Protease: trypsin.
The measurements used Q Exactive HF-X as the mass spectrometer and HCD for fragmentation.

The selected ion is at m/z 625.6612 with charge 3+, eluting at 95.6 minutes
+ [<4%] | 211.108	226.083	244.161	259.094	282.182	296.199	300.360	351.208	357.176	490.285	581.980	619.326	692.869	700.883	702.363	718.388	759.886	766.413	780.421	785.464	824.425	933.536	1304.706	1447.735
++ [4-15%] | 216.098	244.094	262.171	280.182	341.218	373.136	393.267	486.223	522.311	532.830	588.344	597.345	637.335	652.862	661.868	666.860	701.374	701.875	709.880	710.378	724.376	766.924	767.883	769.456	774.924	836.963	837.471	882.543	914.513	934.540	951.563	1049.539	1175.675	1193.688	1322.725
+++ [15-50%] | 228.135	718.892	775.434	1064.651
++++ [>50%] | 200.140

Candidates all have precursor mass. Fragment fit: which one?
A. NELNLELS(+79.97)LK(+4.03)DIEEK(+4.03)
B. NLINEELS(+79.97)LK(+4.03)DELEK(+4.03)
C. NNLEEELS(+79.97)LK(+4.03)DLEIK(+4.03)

B, that is, NLINEELS(+79.97)LK(+4.03)DELEK(+4.03). b and y ions matched to peaks: 9 for A, 11 for B and 1 for C.

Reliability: confident
Ion assignments:
* 280.182 = y2
* 393.267 = y3
* 522.311 = y4
* 637.335 = y5
* 769.456 = y6
* 882.543 = y7
* 1049.539 = y8
* 767.883 = y12 2+
* 824.425 = y13 2+
* 228.135 = b2
* 341.218 = b3
* 262.171 = y2-H2O
* 619.326 = y5-H2O
* 951.563 = y8-H3PO4
* 1064.651 = y9-H3PO4
* 532.830 = y9-H3PO4 2+
* 1193.688 = y10-H3PO4
* 597.345 = y10-H3PO4 2+
* 1322.725 = y11-H3PO4
* 661.868 = y11-H3PO4 2+
* 718.892 = y12-H3PO4 2+
* 775.434 = y13-H3PO4 2+
* 211.108 = b2-NH3
* 692.869 = b12-H3PO4 2+
* 200.140 = a2
* 216.098 = internal NE-CO
* 226.083 = internal NE-H2O
* 244.094 = internal NE
* 259.094 = internal EE
* 357.176 = internal INE
* 373.136 = internal NEE
* 486.223 = internal INEE
* 490.285 = internal LK(+4.03)DE